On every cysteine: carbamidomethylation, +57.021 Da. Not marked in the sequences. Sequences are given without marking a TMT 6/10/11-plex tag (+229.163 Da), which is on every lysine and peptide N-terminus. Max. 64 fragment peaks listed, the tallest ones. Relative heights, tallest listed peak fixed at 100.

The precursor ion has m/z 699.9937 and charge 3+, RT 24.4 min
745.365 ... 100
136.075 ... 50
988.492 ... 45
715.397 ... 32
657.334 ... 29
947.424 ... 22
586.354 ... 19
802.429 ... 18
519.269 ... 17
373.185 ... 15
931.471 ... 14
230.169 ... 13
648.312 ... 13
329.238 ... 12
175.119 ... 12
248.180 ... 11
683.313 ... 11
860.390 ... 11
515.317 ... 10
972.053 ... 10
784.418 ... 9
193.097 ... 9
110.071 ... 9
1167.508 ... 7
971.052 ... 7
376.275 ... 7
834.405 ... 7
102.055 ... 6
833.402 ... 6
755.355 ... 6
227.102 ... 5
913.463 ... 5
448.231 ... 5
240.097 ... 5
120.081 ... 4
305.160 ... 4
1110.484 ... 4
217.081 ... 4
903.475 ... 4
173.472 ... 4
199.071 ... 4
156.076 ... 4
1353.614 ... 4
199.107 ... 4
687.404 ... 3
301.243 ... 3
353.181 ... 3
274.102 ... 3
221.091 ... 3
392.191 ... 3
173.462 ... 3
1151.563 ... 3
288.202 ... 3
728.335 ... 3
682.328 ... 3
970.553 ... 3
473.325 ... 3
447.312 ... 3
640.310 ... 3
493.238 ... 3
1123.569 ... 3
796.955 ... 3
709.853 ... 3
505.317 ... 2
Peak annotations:
imm E 102.055
imm Y 136.075
y1 175.119
internal-GY-28 193.097
internal-ES-18 199.071
internal-PE-28 199.107
internal-ES 217.081
internal-GY 221.091
internal-PE 227.102
cleaved tag 230.169
internal-SEG 274.102
y2 288.202
a1 301.243
b1 329.238
y6(2+) 373.185
y3 448.231
b2 515.317
y4 519.269
b3 586.354
y5 648.312
a4 687.404
b4 715.397
y6-17 728.335
y6 745.365
b5-18 784.418
b5 802.429
y7 860.390
a6 903.475
b6-18 913.463
b6 931.471
y8 947.424
b7 988.492
y9 1110.484
b8 1151.563
y10 1167.508
b10 1353.614
Proposed sequence: VWAESEGYSDPEACLR
How sure: near certain, 99%
Formula: C88[13C]4H137N22[15N]O31S; Calculated monoisotopic mass: 2096.9676 Da; Precursor mass error: -4.0 ppm; Bond coverage: 15 of 15; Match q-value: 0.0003; Protein match: Carbohydrate kinase PfkB domain-containing protein (CTHT_0065770, G0SGB9); Protein positions: 155-170; Order taken from the database: none

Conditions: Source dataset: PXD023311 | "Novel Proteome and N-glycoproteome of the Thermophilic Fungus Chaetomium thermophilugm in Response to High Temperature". Biological source: Thermochaetoides thermophila. The sample: strain: CGMCC 3.17990; material: mycelium; medium: CCM medium; time: 3 days growth; temperature: 30, 50 and 55 °C mixed in one TMT set; fraction: 4. Digested with trypsin. Instrument: Q Exactive Plus; fragmentation: HCD.